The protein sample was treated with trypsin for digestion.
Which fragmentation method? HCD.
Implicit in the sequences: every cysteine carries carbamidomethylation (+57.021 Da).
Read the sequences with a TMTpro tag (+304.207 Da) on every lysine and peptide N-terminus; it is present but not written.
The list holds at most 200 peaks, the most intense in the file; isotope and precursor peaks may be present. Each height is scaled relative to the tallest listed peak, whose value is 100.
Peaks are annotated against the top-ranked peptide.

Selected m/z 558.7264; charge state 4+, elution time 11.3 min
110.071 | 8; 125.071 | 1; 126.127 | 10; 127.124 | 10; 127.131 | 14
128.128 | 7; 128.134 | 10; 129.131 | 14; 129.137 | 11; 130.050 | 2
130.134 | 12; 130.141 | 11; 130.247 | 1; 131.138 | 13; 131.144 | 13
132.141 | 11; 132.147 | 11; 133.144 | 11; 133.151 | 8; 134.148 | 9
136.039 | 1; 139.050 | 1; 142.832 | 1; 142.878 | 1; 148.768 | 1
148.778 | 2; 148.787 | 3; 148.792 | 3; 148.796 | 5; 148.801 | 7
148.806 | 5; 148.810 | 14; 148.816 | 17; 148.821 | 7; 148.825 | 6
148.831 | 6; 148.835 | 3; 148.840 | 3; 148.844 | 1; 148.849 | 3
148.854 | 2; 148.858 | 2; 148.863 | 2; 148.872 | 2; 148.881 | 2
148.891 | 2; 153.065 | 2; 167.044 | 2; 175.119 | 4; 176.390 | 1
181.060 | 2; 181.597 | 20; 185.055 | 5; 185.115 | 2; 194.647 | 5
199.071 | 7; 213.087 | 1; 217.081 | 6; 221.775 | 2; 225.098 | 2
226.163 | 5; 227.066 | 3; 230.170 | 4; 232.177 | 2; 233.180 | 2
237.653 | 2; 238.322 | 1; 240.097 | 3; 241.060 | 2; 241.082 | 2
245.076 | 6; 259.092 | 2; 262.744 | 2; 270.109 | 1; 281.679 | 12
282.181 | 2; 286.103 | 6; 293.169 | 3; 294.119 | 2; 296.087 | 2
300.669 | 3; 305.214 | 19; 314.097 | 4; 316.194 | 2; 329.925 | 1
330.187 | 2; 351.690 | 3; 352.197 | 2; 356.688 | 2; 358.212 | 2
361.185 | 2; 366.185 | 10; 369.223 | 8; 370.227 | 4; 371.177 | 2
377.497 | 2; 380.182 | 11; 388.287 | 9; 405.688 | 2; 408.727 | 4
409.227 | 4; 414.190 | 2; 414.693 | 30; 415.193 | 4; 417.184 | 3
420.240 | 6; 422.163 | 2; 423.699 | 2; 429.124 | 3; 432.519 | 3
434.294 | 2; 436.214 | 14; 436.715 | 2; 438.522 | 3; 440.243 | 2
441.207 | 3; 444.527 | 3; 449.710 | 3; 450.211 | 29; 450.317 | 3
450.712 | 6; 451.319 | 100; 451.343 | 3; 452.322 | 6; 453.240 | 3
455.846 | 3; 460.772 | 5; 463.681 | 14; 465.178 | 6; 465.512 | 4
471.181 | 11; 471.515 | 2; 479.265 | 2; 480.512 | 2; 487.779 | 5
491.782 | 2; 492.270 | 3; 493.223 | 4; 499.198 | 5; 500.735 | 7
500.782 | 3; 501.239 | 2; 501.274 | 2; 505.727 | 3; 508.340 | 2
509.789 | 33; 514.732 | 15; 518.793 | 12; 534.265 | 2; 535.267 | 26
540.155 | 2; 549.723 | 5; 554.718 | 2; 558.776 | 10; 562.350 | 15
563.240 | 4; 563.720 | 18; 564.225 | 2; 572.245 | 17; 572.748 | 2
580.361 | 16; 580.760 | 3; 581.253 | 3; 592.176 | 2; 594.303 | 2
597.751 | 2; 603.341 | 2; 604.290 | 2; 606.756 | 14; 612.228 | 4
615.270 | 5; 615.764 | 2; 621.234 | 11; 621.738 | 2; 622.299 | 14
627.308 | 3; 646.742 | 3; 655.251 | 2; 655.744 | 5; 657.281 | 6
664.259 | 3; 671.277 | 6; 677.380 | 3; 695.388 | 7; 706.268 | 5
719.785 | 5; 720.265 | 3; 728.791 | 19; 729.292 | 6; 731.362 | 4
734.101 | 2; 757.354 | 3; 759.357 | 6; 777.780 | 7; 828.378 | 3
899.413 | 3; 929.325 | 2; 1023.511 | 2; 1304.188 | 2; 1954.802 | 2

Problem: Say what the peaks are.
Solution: {"110.071": "immonium H", "126.127": "tag reporter", "127.124": "tag reporter", "127.131": "tag reporter", "128.128": "tag reporter", "128.134": "tag reporter", "129.131": "tag reporter", "129.137": "tag reporter", "130.134": "tag reporter", "130.141": "tag reporter", "131.138": "tag reporter", "131.144": "tag reporter", "132.141": "tag reporter", "132.147": "tag reporter", "133.144": "tag reporter", "133.151": "tag reporter", "134.148": "tag reporter", "217.081": "int ED-CO", "225.098": "int SH", "226.163": "y1++", "227.066": "int ED-H2O", "245.076": "int ED", "281.679": "y2-H2O++", "282.181": "y2-H2O++ isotope", "305.214": "intact tag", "371.177": "b4-H2O++", "380.182": "b4++", "414.693": "b5-H3PO4++", "415.193": "b5-H3PO4++ isotope", "420.240": "b1", "434.294": "y1-NH3", "450.211": "b6-H3PO4++", "450.712": "b6-H3PO4++ isotope", "451.319": "y1", "452.322": "y1 isotope", "463.681": "b5++", "499.198": "b6++", "514.732": "b7-H3PO4++", "535.267": "b2", "554.718": "b7-H2O++", "562.350": "y2-H2O", "563.720": "b7++", "564.225": "b7++ isotope", "572.245": "b8-H3PO4++", "572.748": "b8-H3PO4++ isotope", "580.361": "y2", "594.303": "a3", "604.290": "b3-H2O", "612.228": "b8-H2O++", "621.234": "b8++", "621.738": "b8++ isotope", "622.299": "b3", "655.744": "b9-H3PO4++", "677.380": "y3-H2O", "695.388": "y3", "720.265": "b10-H3PO4++", "731.362": "a4", "759.357": "b4", "777.780": "b11-H3PO4++", "828.378": "b5-H3PO4", "899.413": "b6-H3PO4"}

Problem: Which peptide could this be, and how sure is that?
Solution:
  DDSHS[+79.9663]AEDS[+79.9663]EDEK	99%

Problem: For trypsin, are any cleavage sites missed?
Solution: No missed cleavages.

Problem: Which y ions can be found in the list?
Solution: y1, y2 and y3.

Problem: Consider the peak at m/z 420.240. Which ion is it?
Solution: The ion at m/z 420.240 is b1, corresponding to the first residue (D), charge 1+.

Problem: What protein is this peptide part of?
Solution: Nuclear ubiquitous casein and cyclin-dependent kinase substrate 1 (Nucks1, Q80XU3), residues 71 to 83.